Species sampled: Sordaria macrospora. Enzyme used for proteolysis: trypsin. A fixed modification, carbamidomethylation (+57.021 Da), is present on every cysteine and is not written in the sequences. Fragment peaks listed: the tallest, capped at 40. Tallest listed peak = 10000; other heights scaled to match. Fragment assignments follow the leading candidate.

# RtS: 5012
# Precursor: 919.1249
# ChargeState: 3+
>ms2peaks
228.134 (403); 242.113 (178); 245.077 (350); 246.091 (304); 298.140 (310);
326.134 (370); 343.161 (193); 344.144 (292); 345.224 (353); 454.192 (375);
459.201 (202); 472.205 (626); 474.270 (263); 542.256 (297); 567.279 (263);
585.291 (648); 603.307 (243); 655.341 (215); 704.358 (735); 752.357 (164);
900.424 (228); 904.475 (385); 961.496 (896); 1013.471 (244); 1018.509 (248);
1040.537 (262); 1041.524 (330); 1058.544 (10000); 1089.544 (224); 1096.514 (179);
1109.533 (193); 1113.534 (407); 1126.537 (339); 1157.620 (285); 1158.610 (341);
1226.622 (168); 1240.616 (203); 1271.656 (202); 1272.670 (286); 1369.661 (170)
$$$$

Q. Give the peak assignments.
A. y3 (345.224) | y4 (474.270) | y5 (603.307) | y6 (704.358) | y8 (904.475) | y9 (961.496) | y10 (1058.544) | y11 (1157.620) | y12 (1271.656) | b2 (245.077) | b3 (344.144) | b4 (472.205) | b5 (585.291) | b9 (1013.471) | b10 (1126.537) | y10-H2O (1040.537) | y10-NH3 (1041.524) | b3-H2O (326.134) | b4-H2O (454.192) | b5-H2O (567.279) | b7-H2O (752.357) | internal-VQ (228.134) | internal-PGS (242.113) | internal-NM (246.091) | internal-DVQ (343.161) | internal-NMNV (459.201)

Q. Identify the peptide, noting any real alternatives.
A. EDVQIGQQDLLNMNVPGSITEEGIR
Posterior probability: 0.99

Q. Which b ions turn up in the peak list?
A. b2, b3, b4, b5, b9 and b10.

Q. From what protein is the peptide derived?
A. Malate synthase (SMACR_05223, A0A8S8ZTF3), residues 397 to 421.